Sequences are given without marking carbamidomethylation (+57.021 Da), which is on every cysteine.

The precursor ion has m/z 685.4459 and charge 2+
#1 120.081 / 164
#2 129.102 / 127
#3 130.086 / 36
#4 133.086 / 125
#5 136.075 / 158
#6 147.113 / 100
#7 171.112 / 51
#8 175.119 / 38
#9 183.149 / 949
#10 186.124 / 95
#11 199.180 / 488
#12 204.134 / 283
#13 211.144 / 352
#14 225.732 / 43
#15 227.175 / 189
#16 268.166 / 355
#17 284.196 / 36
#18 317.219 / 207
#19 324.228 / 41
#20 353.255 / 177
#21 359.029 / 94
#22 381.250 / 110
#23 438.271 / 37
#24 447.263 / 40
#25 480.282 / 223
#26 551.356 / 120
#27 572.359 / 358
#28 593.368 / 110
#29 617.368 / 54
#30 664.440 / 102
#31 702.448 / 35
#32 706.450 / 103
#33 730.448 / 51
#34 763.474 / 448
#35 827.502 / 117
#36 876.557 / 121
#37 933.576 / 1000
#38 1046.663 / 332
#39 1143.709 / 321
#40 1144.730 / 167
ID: LLPLGLGLLYLGK (prob. 0.99)
Modifications: none
Elemental formula: C68H116N14O15
Theoretical neutral mass: 1368.8745 Da
Error: +2.0 ppm
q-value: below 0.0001
Source protein: 26S proteasome non-ATPase regulatory subunit 2 homolog (A0A3Q7I8V2)
Taxon: Solanum lycopersicum
Precursor neutral mass: 1368.877 Da
Stretches of unproven order: none
Peak identities: 933.576 = y9+, 183.149 = int(LP-CO), 199.180 = a2+, 763.474 = y7+, 572.359 = y11++, 268.166 = int(PLG), 211.144 = int(LP), 1046.663 = y10+, 1143.709 = y11+, 204.134 = y2+, 480.282 = y4+, 317.219 = y3+, 227.175 = b2+, 136.075 = Imm-Y, 129.102 = y1-H2O+, 876.557 = y8+, 551.356 = int(PLGLGL), 381.250 = int(LPLG), 593.368 = y5+, 706.450 = y6+, 664.440 = b7+, 147.113 = y1+, 186.124 = y2-H2O+, 171.112 = int(LG), 324.228 = b3+, 447.263 = int(GLLY), 438.271 = int(PLGLG), 130.086 = y1-NH3+, 284.196 = int(LGL)

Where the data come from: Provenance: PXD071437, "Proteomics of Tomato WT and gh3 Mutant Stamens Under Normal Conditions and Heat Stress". Sample source (organism): Solanum lycopersicum. Sample details: strain: Micro-Tom; material: stamens from 10 mm floral buds. The protease here was trypsin. Mass spectrometer: Q Exactive.